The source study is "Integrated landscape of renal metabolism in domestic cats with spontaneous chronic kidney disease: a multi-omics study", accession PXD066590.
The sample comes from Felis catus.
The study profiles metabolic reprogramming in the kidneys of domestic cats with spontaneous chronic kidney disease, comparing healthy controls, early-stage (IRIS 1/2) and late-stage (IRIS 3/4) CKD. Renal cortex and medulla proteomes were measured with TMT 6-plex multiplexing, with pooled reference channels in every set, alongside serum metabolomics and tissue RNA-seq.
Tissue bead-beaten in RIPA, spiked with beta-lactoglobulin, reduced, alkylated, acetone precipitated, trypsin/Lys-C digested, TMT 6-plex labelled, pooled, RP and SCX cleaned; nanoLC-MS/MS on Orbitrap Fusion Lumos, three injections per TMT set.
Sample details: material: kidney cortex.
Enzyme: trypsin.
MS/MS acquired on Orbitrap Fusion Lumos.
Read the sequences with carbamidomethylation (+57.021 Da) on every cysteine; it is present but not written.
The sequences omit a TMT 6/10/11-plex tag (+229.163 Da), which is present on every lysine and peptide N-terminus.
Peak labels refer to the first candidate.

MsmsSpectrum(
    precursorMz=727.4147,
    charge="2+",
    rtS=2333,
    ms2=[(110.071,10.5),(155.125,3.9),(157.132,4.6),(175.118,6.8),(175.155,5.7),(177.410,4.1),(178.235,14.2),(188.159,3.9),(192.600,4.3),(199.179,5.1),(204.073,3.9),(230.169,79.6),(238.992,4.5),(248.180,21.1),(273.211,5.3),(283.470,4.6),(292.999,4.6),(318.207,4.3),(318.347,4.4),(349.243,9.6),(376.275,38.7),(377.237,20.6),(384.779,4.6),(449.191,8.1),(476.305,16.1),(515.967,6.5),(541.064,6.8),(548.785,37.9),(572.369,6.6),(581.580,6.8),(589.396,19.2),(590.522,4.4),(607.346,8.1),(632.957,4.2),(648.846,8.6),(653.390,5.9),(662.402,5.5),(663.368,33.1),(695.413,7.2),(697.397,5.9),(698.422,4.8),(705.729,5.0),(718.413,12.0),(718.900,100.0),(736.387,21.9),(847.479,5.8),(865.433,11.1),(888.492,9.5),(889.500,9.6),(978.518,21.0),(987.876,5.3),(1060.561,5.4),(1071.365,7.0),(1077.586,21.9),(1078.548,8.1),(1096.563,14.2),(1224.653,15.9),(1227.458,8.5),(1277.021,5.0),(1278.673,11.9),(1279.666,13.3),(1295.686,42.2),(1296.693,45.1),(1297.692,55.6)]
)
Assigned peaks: 718.90 = parent-NH3++ | 230.17 = cleaved tag | 376.28 = y1 | 736.39 = b4 | 1077.59 = y7 | 978.52 = y6 | 377.24 = b1 | 589.40 = y3 | 476.31 = b2 | 718.41 = parent-H2O++ | 865.43 = b5 | 349.24 = a1 | 1078.55 = b7 | 607.35 = b3 | 572.37 = y3-NH3 | 847.48 = y5
Candidate: FVMEEGRK
How sure: firm
Mods: only the fixed ones
Calculated monoisotopic mass: 1452.8165 Da
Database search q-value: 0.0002
Species: Felis catus
Precursor neutral mass: 1452.815 Da
Stretches of unproven order: G6-R7